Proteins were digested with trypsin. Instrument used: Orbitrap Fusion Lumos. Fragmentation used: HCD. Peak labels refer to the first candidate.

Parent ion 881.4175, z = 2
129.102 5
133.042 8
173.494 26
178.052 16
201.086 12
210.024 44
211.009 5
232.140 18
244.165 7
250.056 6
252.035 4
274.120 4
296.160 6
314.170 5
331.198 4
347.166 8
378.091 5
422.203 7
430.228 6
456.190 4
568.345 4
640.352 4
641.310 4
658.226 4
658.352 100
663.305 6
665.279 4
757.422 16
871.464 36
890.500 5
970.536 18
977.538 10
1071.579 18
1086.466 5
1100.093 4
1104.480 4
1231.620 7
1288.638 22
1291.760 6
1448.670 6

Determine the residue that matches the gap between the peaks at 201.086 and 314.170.
The gap amounts to 113.084; the matching residue is leucine or isoleucine (L/I) at residue mass 113.084.

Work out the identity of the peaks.
133.04 is C(cam) immonium; 201.09 is b(2); 232.14 is y(2); 274.12 is int. LC[+57.0215]; 296.16 is b(3)-18; 314.17 is b(3); 347.17 is y(3); 378.09 is int. C[+57.0215]GC[+57.0215]; 456.19 is b(4)-18; 640.35 is y(6)-18; 658.35 is y(6); 757.42 is y(7); 871.46 is y(8); 970.54 is y(9); 1071.58 is y(10); 1086.47 is b(10)-18; 1104.48 is b(10); 1231.62 is y(11); 1288.64 is y(12); 1448.67 is y(13)

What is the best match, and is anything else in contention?
EALC[+57.0215]GC[+57.0215]TVNVPTLDGR (prob. 99%)